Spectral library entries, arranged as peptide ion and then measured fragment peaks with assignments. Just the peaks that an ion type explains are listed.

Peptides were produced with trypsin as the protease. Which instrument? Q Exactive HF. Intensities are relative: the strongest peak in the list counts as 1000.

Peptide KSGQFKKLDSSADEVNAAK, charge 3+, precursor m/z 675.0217
120.081 ... 57 "F immonium"
129.102 ... 1000 "y1-H2O"
130.086 ... 210 "y1-NH3"
147.113 ... 275 "y1"
199.107 ... 51 "b2-NH3"
200.138 ... 44 "y2-H2O"
201.123 ... 53 "y2-NH3"
216.134 ... 52 "b2"
218.150 ... 188 "y2"
273.120 ... 84 "internal SGQ"
289.187 ... 109 "y3"
316.150 ... 53 "internal LDS"
402.739 ... 33 "b7++"
403.232 ... 137 "y4"
420.189 ... 55 "internal SGQF"
502.298 ... 90 "y5"
531.263 ... 38 "b5-NH3"
548.281 ... 70 "b5"
614.316 ... 33 "y6-NH3"
631.344 ... 118 "y6"
746.365 ... 100 "y7"
761.372 ... 56 "b14++"
810.906 ... 35 "b15++"
817.407 ... 84 "y8"
904.444 ... 104 "y9"
991.476 ... 88 "y10"
1106.488 ... 91 "y11"
Probability correct: 99%

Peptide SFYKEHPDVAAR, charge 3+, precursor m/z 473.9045
120.081 ... 766 "F immonium"
136.075 ... 657 "Y immonium"
158.093 ... 108 "y1-NH3"
175.119 ... 579 "y1"
185.090 ... 61 "internal PD-CO"
207.112 ... 1000 "a2"
213.087 ... 217 "internal PD"
246.154 ... 56 "y2"
249.098 ... 85 "internal EH-H2O"
267.109 ... 164 "internal EH"
286.139 ... 87 "internal DVA"
292.166 ... 107 "internal YK"
312.154 ... 82 "internal PDV"
317.192 ... 112 "y3"
383.193 ... 108 "internal PDVA"
395.202 ... 86 "internal KEH"
416.260 ... 494 "y4"
531.286 ... 364 "y5"
628.341 ... 667 "y6"
765.396 ... 140 "y7"
894.438 ... 73 "y8"
Probability correct: 99%

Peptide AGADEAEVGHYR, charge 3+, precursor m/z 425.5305
129.066 ... 489 "b2"
136.076 ... 535 "Y immonium"
158.092 ... 139 "y1-NH3"
175.119 ... 804 "y1"
244.092 ... 182 "internal GAD"
294.154 ... 125 "internal VGH"
316.113 ... 236 "internal ADE"
316.166 ... 91 "y5++"
338.183 ... 297 "y2"
371.682 ... 85 "y6-H2O++"
416.210 ... 81 "y7++"
475.239 ... 178 "y3"
515.235 ... 107 "y4-NH3"
532.262 ... 1000 "y4"
631.331 ... 861 "y5"
742.359 ... 91 "y6-H2O"
760.376 ... 489 "y6"
831.411 ... 498 "y7"
960.454 ... 94 "y8"
Probability correct: 99%